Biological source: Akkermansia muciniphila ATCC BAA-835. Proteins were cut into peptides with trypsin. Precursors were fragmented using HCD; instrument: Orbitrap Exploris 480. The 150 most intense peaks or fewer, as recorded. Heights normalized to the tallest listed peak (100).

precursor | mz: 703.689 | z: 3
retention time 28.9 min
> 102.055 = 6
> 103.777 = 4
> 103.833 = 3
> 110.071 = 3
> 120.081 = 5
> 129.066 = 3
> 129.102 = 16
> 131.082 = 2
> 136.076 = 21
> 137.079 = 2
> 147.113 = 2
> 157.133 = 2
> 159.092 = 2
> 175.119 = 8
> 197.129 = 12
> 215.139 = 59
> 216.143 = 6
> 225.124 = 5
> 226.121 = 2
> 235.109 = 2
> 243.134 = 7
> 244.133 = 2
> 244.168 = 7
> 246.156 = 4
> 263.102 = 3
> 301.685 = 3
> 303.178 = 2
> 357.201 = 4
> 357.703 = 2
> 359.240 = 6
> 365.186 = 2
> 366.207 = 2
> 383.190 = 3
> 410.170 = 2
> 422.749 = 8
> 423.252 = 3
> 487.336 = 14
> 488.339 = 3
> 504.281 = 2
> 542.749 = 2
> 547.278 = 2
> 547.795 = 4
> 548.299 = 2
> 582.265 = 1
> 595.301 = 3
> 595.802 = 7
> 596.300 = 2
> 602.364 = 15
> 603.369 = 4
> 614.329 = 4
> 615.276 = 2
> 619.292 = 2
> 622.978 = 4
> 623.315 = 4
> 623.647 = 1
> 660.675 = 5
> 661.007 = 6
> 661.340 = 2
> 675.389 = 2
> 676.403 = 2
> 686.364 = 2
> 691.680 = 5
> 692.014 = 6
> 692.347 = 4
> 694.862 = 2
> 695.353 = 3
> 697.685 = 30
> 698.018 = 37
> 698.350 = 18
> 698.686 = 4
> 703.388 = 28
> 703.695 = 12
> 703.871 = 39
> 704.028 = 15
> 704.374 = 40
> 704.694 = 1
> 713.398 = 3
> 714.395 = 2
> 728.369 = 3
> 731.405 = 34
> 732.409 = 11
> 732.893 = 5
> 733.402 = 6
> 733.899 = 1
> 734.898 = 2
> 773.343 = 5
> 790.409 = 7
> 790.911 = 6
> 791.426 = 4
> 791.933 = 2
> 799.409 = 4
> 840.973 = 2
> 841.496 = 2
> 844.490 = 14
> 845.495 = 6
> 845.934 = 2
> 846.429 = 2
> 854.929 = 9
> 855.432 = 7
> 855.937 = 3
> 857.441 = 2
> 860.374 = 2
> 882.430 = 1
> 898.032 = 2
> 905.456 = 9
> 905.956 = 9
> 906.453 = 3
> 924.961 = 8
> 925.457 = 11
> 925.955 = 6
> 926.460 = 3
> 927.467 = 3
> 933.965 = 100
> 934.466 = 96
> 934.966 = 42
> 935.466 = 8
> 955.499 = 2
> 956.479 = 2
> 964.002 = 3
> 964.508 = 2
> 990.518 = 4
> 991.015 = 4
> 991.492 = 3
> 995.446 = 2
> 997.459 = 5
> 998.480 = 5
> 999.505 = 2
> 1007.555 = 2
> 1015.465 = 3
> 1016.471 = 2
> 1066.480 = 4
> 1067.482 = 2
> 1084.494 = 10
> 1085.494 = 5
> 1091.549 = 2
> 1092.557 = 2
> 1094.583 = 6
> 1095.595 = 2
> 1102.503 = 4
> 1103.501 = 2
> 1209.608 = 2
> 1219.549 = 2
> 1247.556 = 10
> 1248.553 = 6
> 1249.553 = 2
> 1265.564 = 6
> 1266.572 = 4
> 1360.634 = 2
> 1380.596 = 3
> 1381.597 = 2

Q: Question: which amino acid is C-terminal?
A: Arginine (R).

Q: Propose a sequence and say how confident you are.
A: EIGTEDRVDSYIEDKLAR (0.99)

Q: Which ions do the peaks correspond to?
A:
ion	m/z
y_1	175.12
y_2	246.16
y_3	359.24
y_4	487.34
y_4++	244.17
y_5	602.36
y_5++	301.69
y_6	731.41
y_6++	366.21
y_7	844.49
y_7++	422.75
y_8	1007.56
y_8++	504.28
y_9	1094.58
y_9++	547.80
y_10	1209.61
y_12++	732.89
y_13++	790.41
y_14++	854.93
y_15++	905.46
y_16++	933.97
y_16+++	622.98
y_17+++	660.68
b_2	243.13
b_9	1015.47
b_10	1102.50
b_11	1265.56
y_6-H2O	713.40
y_6-H2O++	357.20
y_16-H2O++	924.96
y_16-NH3++	925.46
b_2-H2O	225.12
b_4-H2O	383.19
b_8-H2O	882.43
b_9-H2O	997.46
b_10-H2O	1084.49
b_10-H2O++	542.75
b_11-H2O	1247.56
b_12-H2O	1360.63
a_1	102.06
a_2	215.14
parent-H2O+++	697.69
immonium Y	136.08
immonium Y iso1	137.08
a_2 iso1	216.14
y_6-H2O++ iso1	357.70
y_7++ iso1	423.25
y_4 iso1	488.34
y_9++ iso1	548.30
y_5 iso1	603.37
y_16+++ iso1	623.32
y_16+++ iso2	623.65
y_17+++ iso1	661.01
y_17+++ iso2	661.34
parent-H2O+++ iso1	698.02
parent-H2O+++ iso2	698.35
parent-H2O+++ iso3	698.69
y_6-H2O iso1	714.40
y_6 iso1	732.41
y_13++ iso1	790.91
y_7 iso1	845.50
y_14++ iso1	855.43
y_14++ iso2	855.94
y_15++ iso1	905.96
y_15++ iso2	906.45
y_16-NH3++ iso1	925.96
y_16-NH3++ iso2	926.46
y_16++ iso1	934.47
y_16++ iso2	934.97
y_16++ iso3	935.47
b_9 iso1	1016.47
b_10-H2O iso1	1085.49
y_9 iso1	1095.60
b_10 iso1	1103.50
b_11-H2O iso1	1248.55
b_11-H2O iso2	1249.55
b_11 iso1	1266.57